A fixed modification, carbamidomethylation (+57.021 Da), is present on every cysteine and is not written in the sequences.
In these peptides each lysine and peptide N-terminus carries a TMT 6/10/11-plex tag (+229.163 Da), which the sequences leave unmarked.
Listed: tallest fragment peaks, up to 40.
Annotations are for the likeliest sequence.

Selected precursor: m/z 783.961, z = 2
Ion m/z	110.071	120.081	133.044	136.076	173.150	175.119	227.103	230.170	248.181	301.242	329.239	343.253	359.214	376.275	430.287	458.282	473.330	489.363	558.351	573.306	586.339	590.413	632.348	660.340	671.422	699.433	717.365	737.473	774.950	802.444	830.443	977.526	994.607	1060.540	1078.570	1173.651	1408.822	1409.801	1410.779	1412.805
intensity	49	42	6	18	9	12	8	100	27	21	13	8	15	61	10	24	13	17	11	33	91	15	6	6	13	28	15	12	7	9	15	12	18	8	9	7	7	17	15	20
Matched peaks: 376.275 [y1] | 489.363 [y2] | 590.413 [y3] | 737.473 [y4] | 994.607 [y7] | 329.239 [b1] | 458.282 [b2] | 573.306 [b3] | 660.340 [b4] | 717.365 [b5] | 830.443 [b6] | 977.526 [b7] | 1078.570 [b8] | 1060.540 [b8-H2O] | 1173.651 [b9-H2O] | 301.242 [a1] | 430.287 [a2] | 632.348 [a4] | 774.950 [prec-H2O 2+] | 120.081 [immonium F] | 230.170 [tag ion]
Leading candidate: VEDSGIFTIK
Match confidence: 99%
Mods: only the fixed ones; Elemental formula: C66[13C]8H121N13[15N]2O21; Calculated mass: 1565.9071 Da; Explained intensity: 55%; Cleavages seen: 9 of 9; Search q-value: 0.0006; Source protein: Alpha-mannosidase 2 (MAN2A1, Q16706); Residues: 740-749; Observed mass: 1565.907 Da; Residues whose order the peaks leave open: none

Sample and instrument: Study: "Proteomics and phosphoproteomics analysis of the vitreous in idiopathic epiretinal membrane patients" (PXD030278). Sample from Homo sapiens. The sample: material: vitreous humor. Protease used: trypsin. These are HCD spectra acquired on Orbitrap Exploris 480.